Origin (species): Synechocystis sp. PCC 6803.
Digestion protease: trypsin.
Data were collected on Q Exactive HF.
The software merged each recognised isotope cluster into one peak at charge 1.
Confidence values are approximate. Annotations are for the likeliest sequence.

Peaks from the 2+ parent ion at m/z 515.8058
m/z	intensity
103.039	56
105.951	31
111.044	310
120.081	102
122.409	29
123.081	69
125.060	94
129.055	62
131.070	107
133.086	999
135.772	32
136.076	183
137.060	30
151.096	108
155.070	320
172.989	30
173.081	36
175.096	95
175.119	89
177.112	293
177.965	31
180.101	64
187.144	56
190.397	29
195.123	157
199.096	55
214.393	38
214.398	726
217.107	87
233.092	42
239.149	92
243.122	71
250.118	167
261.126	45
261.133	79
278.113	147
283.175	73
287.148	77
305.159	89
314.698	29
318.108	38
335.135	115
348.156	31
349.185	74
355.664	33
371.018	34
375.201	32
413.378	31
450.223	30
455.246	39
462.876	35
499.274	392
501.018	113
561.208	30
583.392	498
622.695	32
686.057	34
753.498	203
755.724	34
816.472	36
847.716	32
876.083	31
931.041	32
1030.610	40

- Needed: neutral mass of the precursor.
  (m/z − 1.00728) × 2 = 1029.597 Da.

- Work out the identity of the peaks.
  y1+ at 175.119, y5+ at 583.392, y7+ at 753.498, b2+ at 278.113, b3+ at 335.135, b3-NH3+ at 318.108, a2+ at 250.118, p+ at 1030.610, imm(Y) at 136.076

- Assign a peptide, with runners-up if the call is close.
  1. NYGIPLVVR: probable, 90%

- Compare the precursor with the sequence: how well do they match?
  The theoretical value, m/z 515.8058, yields a relative error of -0.1 ppm.